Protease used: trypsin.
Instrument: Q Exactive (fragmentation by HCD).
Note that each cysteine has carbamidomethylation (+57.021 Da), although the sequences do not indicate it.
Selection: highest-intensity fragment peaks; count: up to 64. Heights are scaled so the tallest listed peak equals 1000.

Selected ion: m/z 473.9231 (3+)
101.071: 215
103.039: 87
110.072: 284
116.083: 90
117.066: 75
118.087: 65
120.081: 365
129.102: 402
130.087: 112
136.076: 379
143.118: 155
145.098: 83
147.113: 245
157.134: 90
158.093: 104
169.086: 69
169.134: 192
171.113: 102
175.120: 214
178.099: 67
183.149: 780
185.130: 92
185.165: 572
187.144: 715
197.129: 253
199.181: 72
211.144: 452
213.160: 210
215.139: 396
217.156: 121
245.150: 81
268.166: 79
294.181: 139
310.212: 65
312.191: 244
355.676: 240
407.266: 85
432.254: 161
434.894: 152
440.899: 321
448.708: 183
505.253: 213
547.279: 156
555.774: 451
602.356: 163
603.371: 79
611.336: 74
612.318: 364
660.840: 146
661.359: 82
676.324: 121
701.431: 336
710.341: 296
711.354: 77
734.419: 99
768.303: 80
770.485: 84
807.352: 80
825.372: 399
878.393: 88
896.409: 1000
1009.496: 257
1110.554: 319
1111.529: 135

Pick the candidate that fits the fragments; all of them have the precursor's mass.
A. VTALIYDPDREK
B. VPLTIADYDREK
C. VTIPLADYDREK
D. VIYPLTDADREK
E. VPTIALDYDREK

Best fit: B

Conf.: 99%
Labelled peaks:
ion	m/z
y1	147.113
y3	432.254
y4	547.279
y5	710.341
y5^2+	355.676
y6	825.372
y7	896.409
y7^2+	448.708
y8	1009.496
y8^2+	505.253
y9	1110.554
y9^2+	555.774
y10^2+	612.318
y11^2+	660.840
y11^3+	440.899
b2	197.129
b3	310.212
y1-18	129.102
y1-17	130.087
y6-18	807.352
y7-18	878.393
a2	169.134
int. IA-28	157.134
int. PL-28	183.149
int. IA	185.130
int. LT-28	187.144
int. PL	211.144
int. LT	215.139
int. PLT-18	294.181
int. PLT	312.191
int. PLTIAD	611.336
immonium Y	136.076